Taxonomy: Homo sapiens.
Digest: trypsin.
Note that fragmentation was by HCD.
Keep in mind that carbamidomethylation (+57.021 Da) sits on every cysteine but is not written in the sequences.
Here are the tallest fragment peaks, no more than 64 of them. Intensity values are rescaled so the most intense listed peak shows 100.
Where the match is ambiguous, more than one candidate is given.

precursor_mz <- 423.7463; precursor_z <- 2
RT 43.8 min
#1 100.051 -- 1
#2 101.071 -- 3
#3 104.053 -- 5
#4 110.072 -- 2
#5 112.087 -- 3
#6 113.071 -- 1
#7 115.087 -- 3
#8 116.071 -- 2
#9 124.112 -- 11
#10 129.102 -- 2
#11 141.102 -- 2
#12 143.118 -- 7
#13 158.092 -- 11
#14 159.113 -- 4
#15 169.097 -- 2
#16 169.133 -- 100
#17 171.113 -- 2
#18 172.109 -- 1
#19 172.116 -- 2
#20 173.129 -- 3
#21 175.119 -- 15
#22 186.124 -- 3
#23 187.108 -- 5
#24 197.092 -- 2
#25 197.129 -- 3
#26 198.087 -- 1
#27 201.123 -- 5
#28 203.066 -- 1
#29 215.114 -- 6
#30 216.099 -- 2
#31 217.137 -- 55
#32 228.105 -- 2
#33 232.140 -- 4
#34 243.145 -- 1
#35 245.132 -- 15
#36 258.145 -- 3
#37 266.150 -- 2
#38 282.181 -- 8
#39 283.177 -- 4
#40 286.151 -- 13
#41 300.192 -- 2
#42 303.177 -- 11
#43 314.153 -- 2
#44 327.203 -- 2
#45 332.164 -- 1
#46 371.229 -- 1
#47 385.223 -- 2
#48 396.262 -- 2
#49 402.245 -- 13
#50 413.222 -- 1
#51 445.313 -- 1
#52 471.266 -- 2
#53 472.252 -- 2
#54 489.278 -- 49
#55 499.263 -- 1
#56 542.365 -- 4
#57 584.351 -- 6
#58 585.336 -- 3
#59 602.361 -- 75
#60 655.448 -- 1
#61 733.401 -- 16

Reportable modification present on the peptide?
No, none.

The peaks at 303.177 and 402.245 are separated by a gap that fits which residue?
Between the peaks lies a gap of 99.068, matching valine (V), for which the residue mass is 99.068.

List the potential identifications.
1. LMLSVAGR (secure)

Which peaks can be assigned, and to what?
175.119 [y1 +R]; 232.140 [y2 +G]; 303.177 [y3 +A]; 402.245 [y4 +V]; 489.278 [y5 +S]; 602.361 [y6 +L]; 733.401 [y7 +M]; 245.132 [b2 +LM]; 158.092 [y1-NH3]; 215.114 [y2-NH3]; 286.151 [y3-NH3]; 385.223 [y4-NH3]; 471.266 [y5-H2O]; 472.252 [y5-NH3]; 584.351 [y6-H2O]; 585.336 [y6-NH3]; 217.137 [a2]; 143.118 [int. VA-CO]; 159.113 [int. SV-CO]; 169.097 [int. SV-H2O]; 171.113 [int. VA]; 173.129 [int. LS-CO]; 187.108 [int. SV]; 201.123 [int. LS]; 258.145 [int. SVA]; 282.181 [int. LSV-H2O]; 300.192 [int. LSV]; 314.153 [int. MLS-H2O]; 332.164 [int. MLS]; 371.229 [int. LSVA]; 104.053 [M immonium]; 112.087 [R-NH3 immonium]

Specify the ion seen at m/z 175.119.
The ion y1 gives the peak at m/z 175.119; it corresponds to the last residue (R), charge 1+.

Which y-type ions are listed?
y1, y2, y3, y4, y5, y6 and y7.